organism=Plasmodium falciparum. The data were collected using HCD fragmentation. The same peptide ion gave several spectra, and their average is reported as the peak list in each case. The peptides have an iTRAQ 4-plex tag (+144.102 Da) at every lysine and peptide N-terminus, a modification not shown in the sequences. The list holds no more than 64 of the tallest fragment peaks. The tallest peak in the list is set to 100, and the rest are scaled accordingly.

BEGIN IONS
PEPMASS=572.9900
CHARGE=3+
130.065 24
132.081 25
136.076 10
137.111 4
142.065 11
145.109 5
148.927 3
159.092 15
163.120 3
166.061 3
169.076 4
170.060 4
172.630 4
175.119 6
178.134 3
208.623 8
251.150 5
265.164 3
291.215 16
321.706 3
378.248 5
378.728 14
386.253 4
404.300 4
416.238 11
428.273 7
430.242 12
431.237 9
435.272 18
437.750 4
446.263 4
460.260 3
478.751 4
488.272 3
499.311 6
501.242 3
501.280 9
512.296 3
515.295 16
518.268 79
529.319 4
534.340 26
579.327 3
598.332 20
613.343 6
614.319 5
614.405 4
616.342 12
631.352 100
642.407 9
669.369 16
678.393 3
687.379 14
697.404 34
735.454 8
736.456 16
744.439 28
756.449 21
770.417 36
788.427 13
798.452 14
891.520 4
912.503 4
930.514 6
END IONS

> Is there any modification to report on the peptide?
No, there is none to report.

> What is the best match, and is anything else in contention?
RDILNYTYVFIR
Probability: 0.99
Other possibilities: none found

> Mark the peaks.
136.076 Y immonium, 145.109 intact tag, 175.119 y(1)+, 208.623 b(2)++, 265.164 b(3)++, 321.706 b(4)++, 378.728 b(5)++, 416.238 b(2)+, 435.272 y(3)+, 460.260 b(6)++, 512.296 b(3)-NH3+, 529.319 b(3)+, 534.340 y(4)+, 614.405 a(4)+, 642.407 b(4)+, 697.404 y(5)+, 756.449 b(5)+, 798.452 y(6)+

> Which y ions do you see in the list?
y1, y3, y4, y5 and y6.

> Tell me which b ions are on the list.
b2, b3, b4, b5 and b6.